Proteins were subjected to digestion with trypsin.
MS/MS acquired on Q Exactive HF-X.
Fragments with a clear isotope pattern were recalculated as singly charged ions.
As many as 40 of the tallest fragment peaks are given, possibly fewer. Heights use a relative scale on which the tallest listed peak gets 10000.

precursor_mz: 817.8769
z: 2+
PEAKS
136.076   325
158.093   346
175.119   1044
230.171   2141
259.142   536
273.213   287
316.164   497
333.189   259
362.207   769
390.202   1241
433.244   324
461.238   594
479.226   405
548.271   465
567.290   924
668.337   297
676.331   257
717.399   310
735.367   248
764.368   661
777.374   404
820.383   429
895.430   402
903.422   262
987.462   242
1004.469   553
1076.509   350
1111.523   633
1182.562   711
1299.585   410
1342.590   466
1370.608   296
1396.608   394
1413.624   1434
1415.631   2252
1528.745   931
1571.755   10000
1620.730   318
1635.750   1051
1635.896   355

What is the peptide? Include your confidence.
(tmt)-C(cam)ASQSGM(ox)TAYGTR
Chance of being right: 99%

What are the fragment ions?
136.08: imm. Y
158.09: y1-NH3
175.12: y1
230.17: whole tag
259.14: y2-NH3
316.16: y3-NH3
333.19: y3
362.21: a1
390.20: b1
433.24: a2
461.24: b2
479.23: y4-NH3
548.27: b3
567.29: y5
668.34: y6
676.33: b4
820.38: b6
895.43: y9-CH4SO
903.42: b7-CH4SO
1004.47: b8-CH4SO

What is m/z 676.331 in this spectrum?
m/z 676.331, ion b4, the first 4 residues (CASQ), charge 1+.

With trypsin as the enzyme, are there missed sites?
No missed cleavages.

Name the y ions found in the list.
y1, y3, y5 and y6.